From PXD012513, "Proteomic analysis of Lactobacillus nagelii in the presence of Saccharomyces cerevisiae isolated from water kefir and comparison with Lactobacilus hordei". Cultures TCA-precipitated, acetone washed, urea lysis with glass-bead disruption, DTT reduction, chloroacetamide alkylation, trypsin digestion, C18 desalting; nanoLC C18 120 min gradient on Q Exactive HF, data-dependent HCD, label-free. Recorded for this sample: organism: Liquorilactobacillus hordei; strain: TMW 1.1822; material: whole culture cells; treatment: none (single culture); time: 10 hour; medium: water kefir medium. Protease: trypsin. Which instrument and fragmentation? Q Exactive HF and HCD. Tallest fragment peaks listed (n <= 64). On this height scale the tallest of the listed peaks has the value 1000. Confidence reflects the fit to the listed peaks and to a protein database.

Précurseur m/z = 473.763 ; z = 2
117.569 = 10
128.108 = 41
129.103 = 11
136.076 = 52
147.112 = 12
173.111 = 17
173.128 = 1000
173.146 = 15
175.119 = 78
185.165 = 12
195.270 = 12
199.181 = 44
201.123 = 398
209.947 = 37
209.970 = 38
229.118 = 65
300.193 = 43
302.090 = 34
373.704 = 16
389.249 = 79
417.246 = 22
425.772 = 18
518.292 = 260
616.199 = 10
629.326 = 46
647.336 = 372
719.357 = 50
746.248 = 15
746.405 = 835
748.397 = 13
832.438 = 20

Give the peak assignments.
a(2): 173.128
y(1): 175.119
b(2): 201.123
internal VE: 229.118
b(3): 300.193
y(6)++: 373.704
y(3): 389.249
y(4): 518.292
y(5)-H2O: 629.326
y(5): 647.336
y(6): 746.405

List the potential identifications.
  SIVEETIR | very high

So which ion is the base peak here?
m/z 173.128 corresponds to a(2), i.e. the first 2 residues (SI), charge 1+, minus CO.